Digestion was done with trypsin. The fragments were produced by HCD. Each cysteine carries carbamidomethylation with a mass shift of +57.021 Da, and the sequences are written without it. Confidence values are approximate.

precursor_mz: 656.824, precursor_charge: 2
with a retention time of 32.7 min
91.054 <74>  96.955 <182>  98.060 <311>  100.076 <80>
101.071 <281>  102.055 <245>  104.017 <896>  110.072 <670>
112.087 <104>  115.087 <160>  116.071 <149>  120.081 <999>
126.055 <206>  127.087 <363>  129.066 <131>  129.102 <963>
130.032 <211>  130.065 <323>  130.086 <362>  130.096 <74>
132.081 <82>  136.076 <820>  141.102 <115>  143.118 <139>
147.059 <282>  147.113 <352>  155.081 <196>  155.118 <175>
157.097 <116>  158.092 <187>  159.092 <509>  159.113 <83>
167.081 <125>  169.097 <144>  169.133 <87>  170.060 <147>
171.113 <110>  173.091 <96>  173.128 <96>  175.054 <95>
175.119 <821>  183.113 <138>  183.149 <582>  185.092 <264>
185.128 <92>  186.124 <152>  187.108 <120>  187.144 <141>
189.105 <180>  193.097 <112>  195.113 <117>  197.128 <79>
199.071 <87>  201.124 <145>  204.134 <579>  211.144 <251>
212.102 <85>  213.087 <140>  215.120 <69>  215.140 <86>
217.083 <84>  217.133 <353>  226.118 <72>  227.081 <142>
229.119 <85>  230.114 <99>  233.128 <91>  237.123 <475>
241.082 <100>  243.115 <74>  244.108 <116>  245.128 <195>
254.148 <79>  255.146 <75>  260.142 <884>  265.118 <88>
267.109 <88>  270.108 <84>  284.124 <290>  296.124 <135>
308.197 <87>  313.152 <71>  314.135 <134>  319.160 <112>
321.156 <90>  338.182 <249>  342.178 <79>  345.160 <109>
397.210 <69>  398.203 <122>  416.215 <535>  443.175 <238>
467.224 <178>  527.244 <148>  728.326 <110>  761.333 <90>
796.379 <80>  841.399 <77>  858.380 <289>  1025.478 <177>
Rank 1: LPPFPSEEPDGK, probability 99%
Chemical formula: C60H89N13O20
Monoisotopic mass: 1311.6347 Da
Share of listed intensity explained: 30%
Bond coverage: 8 of 11
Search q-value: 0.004
Order not shown by the fragments: L1-P2, S6-E8
What each peak is: {"102.055": "Imm-E", "120.081": "Imm-F", "129.102": "y1-18", "130.086": "y1-17", "147.113": "y1", "183.149": "a2", "186.124": "y2-18", "187.108": "y2-17", "204.134": "y2", "211.144": "b2", "270.108": "int PDG", "296.124": "int PSE-18", "308.197": "b3", "314.135": "int PSE", "319.160": "y3", "398.203": "y4-18", "416.215": "y4", "443.175": "int PSEE", "527.244": "y5-18", "761.333": "y7", "858.380": "y8"}